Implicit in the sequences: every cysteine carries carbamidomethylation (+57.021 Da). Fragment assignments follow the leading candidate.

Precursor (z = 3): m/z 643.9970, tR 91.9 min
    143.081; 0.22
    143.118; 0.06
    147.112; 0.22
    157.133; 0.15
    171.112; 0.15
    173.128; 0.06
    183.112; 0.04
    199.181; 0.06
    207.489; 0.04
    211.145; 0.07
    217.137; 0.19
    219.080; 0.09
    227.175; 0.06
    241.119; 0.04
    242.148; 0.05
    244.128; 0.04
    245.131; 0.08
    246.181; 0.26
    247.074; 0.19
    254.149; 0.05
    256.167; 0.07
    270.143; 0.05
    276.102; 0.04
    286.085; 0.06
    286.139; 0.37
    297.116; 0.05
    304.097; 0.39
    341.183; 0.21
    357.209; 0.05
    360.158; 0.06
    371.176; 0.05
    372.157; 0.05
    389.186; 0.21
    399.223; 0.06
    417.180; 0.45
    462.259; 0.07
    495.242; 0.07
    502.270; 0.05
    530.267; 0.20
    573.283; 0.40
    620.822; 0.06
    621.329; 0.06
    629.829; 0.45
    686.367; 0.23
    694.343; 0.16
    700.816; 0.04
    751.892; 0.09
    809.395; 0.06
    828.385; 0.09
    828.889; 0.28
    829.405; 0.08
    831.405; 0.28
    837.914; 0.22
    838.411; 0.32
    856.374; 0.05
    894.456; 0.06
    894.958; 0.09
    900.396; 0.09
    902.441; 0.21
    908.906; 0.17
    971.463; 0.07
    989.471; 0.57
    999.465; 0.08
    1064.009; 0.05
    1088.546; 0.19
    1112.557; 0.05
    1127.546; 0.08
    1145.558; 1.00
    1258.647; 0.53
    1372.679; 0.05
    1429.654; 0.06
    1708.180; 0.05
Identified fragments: 147.112 -> y1, 246.181 -> y2, 462.259 -> y4, 694.343 -> y6, 831.405 -> y7, 902.441 -> y8, 989.471 -> y9, 495.242 -> y9^2, 1088.546 -> y10, 1145.558 -> y11, 573.283 -> y11^2, 1258.647 -> y12, 629.829 -> y12^2, 686.367 -> y13^2, 751.892 -> y14^2, 809.395 -> y15^2, 837.914 -> y16^2, 894.456 -> y17^2, 143.081 -> b2, 256.167 -> b3, 357.209 -> y3-18, 971.463 -> y9-18, 1127.546 -> y11-18, 620.822 -> y12-18^2, 829.405 -> y16-17^2, 143.118 -> internal IG-28, 171.112 -> internal IG, 199.181 -> internal IL-28, 217.137 -> internal MI-28, 219.080 -> internal MS, 227.175 -> internal IL, 242.148 -> internal AIG, 244.128 -> internal GVS, 245.131 -> internal MI, 247.074 -> internal DM, 286.139 -> internal IGD, 304.097 -> internal GDM, 360.158 -> internal DMI, 417.180 -> internal IGDM, 621.329 -> y12-18^2 iso1, 838.411 -> y16^2 iso1, 894.958 -> y17^2 iso1
Hits:
1. AAIGDMILGVSAHTMSEVK, very strong
PTMs: none | Calculated monoisotopic mass: 1928.9700 Da | Precursor error: -0.4 ppm | Share of listed intensity explained: 77% | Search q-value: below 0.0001 | Neutral mass: 1928.969 Da | Order not shown by the fragments: T14-M15, S16-E17

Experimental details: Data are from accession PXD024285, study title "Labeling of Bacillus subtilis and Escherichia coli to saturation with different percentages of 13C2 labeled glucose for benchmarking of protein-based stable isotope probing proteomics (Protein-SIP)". Species listed for the study: Escherichia coli and Bacillus subtilis subsp. subtilis 6051-HGW. Recorded for this sample: strain: ATCC 6051; material: cells; medium: Bacillus minimal medium with glucose; treatment: glucose-2-13C labeling; dose: 0% 13C2 glucose (natural abundance). Proteins were subjected to digestion with trypsin. The mass spectrometer used was Q Exactive Plus, with HCD as the fragmentation method.